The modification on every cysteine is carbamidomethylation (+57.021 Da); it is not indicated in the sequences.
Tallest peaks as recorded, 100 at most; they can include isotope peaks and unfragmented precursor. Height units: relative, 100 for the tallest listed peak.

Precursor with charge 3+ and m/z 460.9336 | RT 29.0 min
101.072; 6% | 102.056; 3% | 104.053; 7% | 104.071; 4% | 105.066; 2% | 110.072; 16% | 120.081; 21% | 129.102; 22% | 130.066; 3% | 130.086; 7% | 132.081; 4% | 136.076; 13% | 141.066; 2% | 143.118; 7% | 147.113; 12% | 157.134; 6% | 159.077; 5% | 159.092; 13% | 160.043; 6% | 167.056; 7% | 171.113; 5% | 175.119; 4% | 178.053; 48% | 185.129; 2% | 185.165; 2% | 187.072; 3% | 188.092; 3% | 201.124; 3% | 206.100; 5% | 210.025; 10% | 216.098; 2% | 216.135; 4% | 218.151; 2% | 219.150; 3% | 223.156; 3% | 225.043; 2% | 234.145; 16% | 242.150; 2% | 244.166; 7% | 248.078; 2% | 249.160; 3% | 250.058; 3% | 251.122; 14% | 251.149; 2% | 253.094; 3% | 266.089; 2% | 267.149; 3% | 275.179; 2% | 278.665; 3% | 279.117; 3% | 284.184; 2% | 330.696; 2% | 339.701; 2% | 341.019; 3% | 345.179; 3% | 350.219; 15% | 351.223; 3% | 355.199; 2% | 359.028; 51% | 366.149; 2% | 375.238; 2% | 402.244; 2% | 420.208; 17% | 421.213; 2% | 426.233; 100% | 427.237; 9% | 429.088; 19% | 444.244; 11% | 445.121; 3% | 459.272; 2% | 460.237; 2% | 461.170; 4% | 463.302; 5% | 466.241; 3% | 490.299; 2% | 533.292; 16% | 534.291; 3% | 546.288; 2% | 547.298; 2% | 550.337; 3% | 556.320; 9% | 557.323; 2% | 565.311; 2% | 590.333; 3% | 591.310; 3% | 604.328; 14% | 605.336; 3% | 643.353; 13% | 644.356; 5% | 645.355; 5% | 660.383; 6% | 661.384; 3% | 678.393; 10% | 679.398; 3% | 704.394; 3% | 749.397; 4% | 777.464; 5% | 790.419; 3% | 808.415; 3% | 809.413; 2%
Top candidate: LVHISQVALGESK
Probability: 99%
PTMs: none | Theoretical neutral mass: 1379.7773 Da | Mass error: +1.2 ppm | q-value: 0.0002 | Measured neutral mass: 1379.779 Da
Fragment ions:
- 129.10: y1-18
- 420.21: y4
- 234.15: y2
- 110.07: imm H
- 533.29: y5
- 350.22: b3
- 604.33: y6
- 147.11: y1
- 678.39: b6
- 130.09: y1-17
- 660.38: b6-18
- 101.07: imm Q
- 463.30: b4
- 777.46: b7
- 216.14: y2-18
- 679.40: b6 iso1
- 605.34: y6 iso1
- 102.06: imm E
- 550.34: b5
- 534.29: y5 iso1
- 466.24: int(HISQ)
- 661.38: b6-18 iso1
- 351.22: b3 iso1
- 345.18: y3-18
- 267.15: y5(2+)
- 185.17: a2
- 421.21: y4 iso1
- 242.15: int(ALG)
- 330.70: b6-18(2+)
- 339.70: b6(2+)

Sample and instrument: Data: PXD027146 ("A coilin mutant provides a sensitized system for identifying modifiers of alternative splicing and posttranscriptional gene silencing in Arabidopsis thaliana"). The material is from Arabidopsis thaliana. Conditions of this sample: strain: Col-0; material: seedlings; time: 2 weeks old. The proteins underwent trypsin digestion. How were the spectra acquired? On Q Exactive, using HCD.